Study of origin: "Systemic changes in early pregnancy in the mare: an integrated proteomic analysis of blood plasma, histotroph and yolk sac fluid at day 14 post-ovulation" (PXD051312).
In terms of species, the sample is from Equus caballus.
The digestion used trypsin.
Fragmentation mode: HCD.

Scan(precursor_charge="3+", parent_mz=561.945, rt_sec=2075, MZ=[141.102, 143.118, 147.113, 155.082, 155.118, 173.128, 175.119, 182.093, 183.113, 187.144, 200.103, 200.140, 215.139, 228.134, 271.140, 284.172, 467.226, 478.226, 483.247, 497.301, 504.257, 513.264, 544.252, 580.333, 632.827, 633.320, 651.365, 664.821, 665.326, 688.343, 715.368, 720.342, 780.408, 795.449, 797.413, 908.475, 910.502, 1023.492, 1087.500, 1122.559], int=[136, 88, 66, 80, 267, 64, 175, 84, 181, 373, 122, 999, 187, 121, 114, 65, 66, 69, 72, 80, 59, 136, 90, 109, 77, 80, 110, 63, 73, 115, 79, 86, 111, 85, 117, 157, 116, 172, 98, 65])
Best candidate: NIQAAVDQEAM[Oxidation]GRHK - near certain, 99%
Share of listed intensity explained: 50%
Cleavages seen: 6 of 14
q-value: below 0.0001
From protein: Amine oxidase (LOC100147151, F7CWC8)
Residues: 507-521
Species: Equus caballus
Fragment ions: 147.11 is y(1) | 200.14 is a(2) | 228.13 is b(2) | 271.14 is int. QAA | 284.17 is y(2) | 478.23 is y(8)-NH3++ | 544.25 is y(9)++ | 580.33 is y(5)-CH4SO | 632.83 is y(12)-CH4SO++ | 651.37 is y(6)-CH4SO | 664.82 is y(12)++ | 665.33 is y(12)++ iso1 | 715.37 is y(6) | 720.34 is y(13)-NH3++ | 780.41 is y(7)-CH4SO | 908.48 is y(8)-CH4SO | 1023.49 is y(9)-CH4SO | 1087.50 is y(9) | 1122.56 is y(10)-CH4SO